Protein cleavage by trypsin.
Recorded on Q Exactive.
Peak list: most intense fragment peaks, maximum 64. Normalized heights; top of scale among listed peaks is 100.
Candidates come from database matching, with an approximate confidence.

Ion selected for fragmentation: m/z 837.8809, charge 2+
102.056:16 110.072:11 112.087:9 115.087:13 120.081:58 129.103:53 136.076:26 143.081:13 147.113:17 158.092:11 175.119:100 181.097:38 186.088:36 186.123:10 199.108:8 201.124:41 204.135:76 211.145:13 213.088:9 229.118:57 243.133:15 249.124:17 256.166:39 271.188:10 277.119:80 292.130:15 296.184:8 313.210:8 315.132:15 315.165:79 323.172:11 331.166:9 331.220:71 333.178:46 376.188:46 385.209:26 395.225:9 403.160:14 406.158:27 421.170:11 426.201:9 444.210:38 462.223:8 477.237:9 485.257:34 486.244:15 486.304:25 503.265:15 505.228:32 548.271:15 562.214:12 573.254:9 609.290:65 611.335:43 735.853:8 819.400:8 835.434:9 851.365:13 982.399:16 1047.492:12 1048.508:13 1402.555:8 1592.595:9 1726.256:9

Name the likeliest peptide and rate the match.
#1 AAIEYQMSYDGDRR: almost certain, 99%

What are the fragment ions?
175.119 (y1) | 331.220 (y2) | 256.166 (b3) | 485.257 (y4-H2O) | 385.209 (b4) | 136.076 (immonium Y) | 102.056 (immonium E) | 982.399 (y8-NH3) | 503.265 (y4) | 486.244 (y4-NH3) | 548.271 (b5) | 403.160 (int. EYQ-H2O) | 143.081 (b2) | 851.365 (y7-NH3) | 115.087 (a2) | 158.092 (y1-NH3) | 421.170 (int. EYQ) | 112.087 (immonium R-NH3) | 477.237 (int. AIEY) | 313.210 (y2-H2O) | 1402.555 (y11-NH3)

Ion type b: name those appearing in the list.
b2, b3, b4 and b5.

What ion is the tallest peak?
The signal at m/z 175.119 corresponds to y1, namely the last residue (R), charge 1+.

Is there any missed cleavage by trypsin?
Yes, 1: after R13.

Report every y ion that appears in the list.
y1, y2 and y4.